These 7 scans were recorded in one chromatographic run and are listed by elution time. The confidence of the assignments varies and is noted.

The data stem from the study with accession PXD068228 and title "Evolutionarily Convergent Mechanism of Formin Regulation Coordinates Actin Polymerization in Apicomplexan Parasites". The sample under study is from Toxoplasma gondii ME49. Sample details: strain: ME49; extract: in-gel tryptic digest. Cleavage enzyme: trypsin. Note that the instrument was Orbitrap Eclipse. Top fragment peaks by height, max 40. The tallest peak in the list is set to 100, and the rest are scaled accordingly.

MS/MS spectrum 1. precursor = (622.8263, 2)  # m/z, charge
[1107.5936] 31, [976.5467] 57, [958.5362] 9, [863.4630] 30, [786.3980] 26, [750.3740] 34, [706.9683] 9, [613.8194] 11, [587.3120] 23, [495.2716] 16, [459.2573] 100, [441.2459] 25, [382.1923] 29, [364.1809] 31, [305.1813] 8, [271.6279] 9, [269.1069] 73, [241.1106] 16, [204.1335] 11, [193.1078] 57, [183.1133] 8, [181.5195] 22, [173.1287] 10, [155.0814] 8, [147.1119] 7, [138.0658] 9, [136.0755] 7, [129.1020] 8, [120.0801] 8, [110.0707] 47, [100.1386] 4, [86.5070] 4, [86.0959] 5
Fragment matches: y5+ at 459.2573; b2+ at 269.1069; y10+ at 976.5467; imm H at 110.0707; y8+ at 750.3740; y11+ at 1107.5936; b3-H2O+ at 364.1809; y9+ at 863.4630; b3+ at 382.1923; b7+ at 786.3980; y5-H2O+ at 441.2459; y7+ at 587.3120; a2+ at 241.1106; b4+ at 495.2716; parent-H2O++ at 613.8194; y2+ at 204.1335; y10-H2O+ at 958.5362; y1-H2O+ at 129.1020; int(PG) at 155.0814; y3+ at 305.1813; imm Y at 136.0755; y1+ at 147.1119; imm L/I at 86.0959
Interpretation: HMLLYGAPGTGK, probability 99%
Modified residues: none; Backbone bonds with an ion: 9 of 11; Measured neutral mass: 1243.638 Da

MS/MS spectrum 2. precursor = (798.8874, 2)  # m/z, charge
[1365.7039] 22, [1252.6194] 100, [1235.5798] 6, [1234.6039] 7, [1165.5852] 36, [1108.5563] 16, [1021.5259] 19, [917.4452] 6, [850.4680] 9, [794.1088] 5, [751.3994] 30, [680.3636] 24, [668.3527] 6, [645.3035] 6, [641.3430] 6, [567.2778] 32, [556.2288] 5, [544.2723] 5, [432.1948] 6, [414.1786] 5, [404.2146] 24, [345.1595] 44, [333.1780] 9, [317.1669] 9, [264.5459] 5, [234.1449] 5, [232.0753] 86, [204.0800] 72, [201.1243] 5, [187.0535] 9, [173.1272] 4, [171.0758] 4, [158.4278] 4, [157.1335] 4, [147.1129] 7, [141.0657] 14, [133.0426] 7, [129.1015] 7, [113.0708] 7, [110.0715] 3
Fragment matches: y13+ at 1252.6194; b2+ at 232.0753; a2+ at 204.0800; b3+ at 345.1595; y12+ at 1165.5852; y5+ at 567.2778; y7+ at 751.3994; y6+ at 680.3636; y4+ at 404.2146; y14+ at 1365.7039; y10+ at 1021.5259; y11+ at 1108.5563; a3+ at 317.1669; y3+ at 333.1780; y8+ at 850.4680; y1-H2O+ at 129.1015; a1+ at 133.0426; y13-H2O+ at 1234.6039; y1+ at 147.1129; b4+ at 432.1948; int(IS) at 201.1243; b4-H2O+ at 414.1786; int(IS-CO) at 173.1272
Interpretation: C[+57.0215]AISGSGNVALYAGEK, probability 99%
Modified residues: carbamidomethylation on C1; Backbone bonds with an ion: 12 of 15; Measured neutral mass: 1595.760 Da

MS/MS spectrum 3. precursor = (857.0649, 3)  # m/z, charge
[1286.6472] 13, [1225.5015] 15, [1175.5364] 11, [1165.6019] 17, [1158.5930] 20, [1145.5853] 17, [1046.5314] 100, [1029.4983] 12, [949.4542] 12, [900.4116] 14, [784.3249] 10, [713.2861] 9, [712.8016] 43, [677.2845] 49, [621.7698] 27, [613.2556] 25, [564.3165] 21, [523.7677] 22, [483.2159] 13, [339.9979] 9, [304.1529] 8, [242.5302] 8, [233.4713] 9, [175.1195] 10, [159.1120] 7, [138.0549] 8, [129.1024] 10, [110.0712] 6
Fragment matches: y10+ at 1046.5314; b11++ at 677.2845; b12++ at 712.8016; b10++ at 613.2556; y10++ at 523.7677; y5+ at 564.3165; b10+ at 1225.5015; b8++ at 483.2159; y10-NH3+ at 1029.4983; y1-H2O+ at 129.1024; a2+ at 159.1120; imm H at 110.0712
Interpretation: SVEM[+15.9949]HHEVMEQAVPGDNVGFNVK, probability 85% or SVEMHHEVM[+15.9949]EQAVPGDNVGFNVK, probability 5%
The site of the modification is ambiguous.
Modified residues: oxidation on M4; Backbone bonds with an ion: 6 of 22; Measured neutral mass: 2568.173 Da

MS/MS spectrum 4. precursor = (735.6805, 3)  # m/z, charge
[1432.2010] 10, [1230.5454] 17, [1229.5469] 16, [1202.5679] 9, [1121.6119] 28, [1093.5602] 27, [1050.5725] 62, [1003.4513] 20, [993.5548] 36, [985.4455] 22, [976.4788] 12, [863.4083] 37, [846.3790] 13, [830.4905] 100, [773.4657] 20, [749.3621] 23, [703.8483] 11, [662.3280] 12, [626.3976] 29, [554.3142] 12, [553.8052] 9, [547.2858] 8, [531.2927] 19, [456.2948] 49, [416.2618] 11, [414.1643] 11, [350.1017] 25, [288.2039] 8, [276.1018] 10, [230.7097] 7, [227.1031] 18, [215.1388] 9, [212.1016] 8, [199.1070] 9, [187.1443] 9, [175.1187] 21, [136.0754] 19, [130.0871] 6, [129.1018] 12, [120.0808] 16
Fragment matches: y7+ at 863.4083; y6+ at 749.3621; b9-H2O+ at 985.4455; y1+ at 175.1187; b9+ at 1003.4513; y4+ at 531.2927; b11+ isotope at 1230.5454; b11+ at 1229.5469; imm F at 120.0808; y7-NH3+ at 846.3790; y5+ at 662.3280; y8+ at 976.4788; y3+ at 416.2618; y10+ at 1202.5679; y2+ at 288.2039
Interpretation: IFC[+57.0215]MHGGLSPELNSMDQIR, probability 99%
Modified residues: carbamidomethylation on C3; Backbone bonds with an ion: 9 of 18; Measured neutral mass: 2204.020 Da
Probably mixed in: SDM[+15.9949]AGYGFGLPLAR [z=2] - b3+ at 350.1017; y4+ at 456.2948; y6+ at 626.3976; y7+ at 773.4657; y8+ at 830.4905; y9+ at 993.5548; y10+ at 1050.5725; y11+ at 1121.6119

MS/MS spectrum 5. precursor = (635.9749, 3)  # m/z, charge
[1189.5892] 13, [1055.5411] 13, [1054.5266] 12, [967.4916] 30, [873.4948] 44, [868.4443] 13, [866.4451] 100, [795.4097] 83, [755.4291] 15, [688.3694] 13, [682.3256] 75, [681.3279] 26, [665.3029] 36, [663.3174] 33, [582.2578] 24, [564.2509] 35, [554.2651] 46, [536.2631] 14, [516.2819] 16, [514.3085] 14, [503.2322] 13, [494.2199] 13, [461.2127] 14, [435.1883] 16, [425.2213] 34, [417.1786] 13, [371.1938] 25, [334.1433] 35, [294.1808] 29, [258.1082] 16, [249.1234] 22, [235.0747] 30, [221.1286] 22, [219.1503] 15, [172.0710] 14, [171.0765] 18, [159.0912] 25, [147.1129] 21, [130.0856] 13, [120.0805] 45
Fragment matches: y7+ at 866.4451; y6+ at 795.4097; y5+ at 682.3256; y4+ at 554.2651; imm F at 120.0805; y5-NH3+ at 665.3029; b3+ at 334.1433; b5-H2O+ at 564.2509; y3+ at 425.2213; b6-H2O+ at 663.3174; y8+ at 967.4916; b2+ at 235.0747; y2+ at 294.1808; b6+ at 681.3279; b4-CH4SO+ at 371.1938; b5+ at 582.2578; int(TF) at 249.1234; int(TF-CO) at 221.1286; y1+ at 147.1129; b2-CH4SO+ at 171.0765; int(QE) at 258.1082; b4+ at 435.1883; int(GN) at 172.0710; b4-H2O+ at 417.1786; y1-NH3+ at 130.0856; y9+ at 1054.5266
Interpretation: M[+15.9949]SVTFVGNSTAIQEMFK, probability 99%
Modified residues: oxidation on M1; Backbone bonds with an ion: 14 of 16; Measured neutral mass: 1904.903 Da

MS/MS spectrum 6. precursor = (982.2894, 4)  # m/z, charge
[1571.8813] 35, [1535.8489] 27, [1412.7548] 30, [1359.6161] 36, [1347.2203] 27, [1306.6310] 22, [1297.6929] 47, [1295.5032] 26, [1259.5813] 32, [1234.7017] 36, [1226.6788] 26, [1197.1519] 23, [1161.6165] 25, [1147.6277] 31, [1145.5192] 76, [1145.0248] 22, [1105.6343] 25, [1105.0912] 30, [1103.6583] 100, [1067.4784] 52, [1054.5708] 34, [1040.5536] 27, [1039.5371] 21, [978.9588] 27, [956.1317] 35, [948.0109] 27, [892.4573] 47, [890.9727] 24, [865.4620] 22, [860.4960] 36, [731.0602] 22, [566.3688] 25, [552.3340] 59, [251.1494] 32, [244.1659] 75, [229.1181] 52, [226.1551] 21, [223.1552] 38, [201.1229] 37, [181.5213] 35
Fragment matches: y10+ at 1103.6583; y2+ at 244.1659; y10++ at 552.3340; a2+ at 223.1552; y11+ at 1234.7017; b2+ at 251.1494; b15++ at 890.9727; y2-H2O+ at 226.1551
Interpretation: HIQLAVRNDEELSKFLGGVTIASGGVMPNVHSVLLPK, probability 60% or something else, probability 40%
Measured neutral mass: 3925.128 Da

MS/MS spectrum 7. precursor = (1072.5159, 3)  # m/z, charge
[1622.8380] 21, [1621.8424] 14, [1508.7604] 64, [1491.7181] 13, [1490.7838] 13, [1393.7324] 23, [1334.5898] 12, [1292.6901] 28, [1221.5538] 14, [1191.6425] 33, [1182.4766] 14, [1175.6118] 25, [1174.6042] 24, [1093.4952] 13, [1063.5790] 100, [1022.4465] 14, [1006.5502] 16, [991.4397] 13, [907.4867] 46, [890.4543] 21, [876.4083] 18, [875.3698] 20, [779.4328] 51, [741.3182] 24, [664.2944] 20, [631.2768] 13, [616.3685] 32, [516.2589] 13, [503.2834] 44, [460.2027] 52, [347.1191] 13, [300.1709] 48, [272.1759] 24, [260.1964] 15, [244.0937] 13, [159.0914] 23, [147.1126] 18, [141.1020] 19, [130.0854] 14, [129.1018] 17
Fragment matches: y9+ at 1063.5790; y13+ at 1508.7604; b3+ at 460.2027; y6+ at 779.4328; b2+ at 300.1709; y7+ at 907.4867; y4+ at 503.2834; y10+ at 1191.6425; y5+ at 616.3685; y11+ at 1292.6901; y10-NH3+ isotope at 1175.6118; a2+ at 272.1759; y10-NH3+ at 1174.6042; imm W at 159.0914; y12+ at 1393.7324; y14+ isotope at 1622.8380; y7-NH3+ at 890.4543; b5+ at 664.2944; y1+ at 147.1126; y1-H2O+ at 129.1018; y8+ at 1006.5502; y2+ at 260.1964; y14+ at 1621.8424; y1-NH3+ at 130.0854; y13-NH3+ at 1491.7181; b8+ at 991.4397; int(WC[+57.0215]) at 347.1191; int(NE) at 244.0937; b12+ at 1334.5898
Interpretation: IWC[+57.0215]FGPETTGANM[+15.9949]LIDTTQGVQYLNEIK, probability 99%
Modified residues: carbamidomethylation on C3 and oxidation on M13; Backbone bonds with an ion: 18 of 27; Measured neutral mass: 3214.526 Da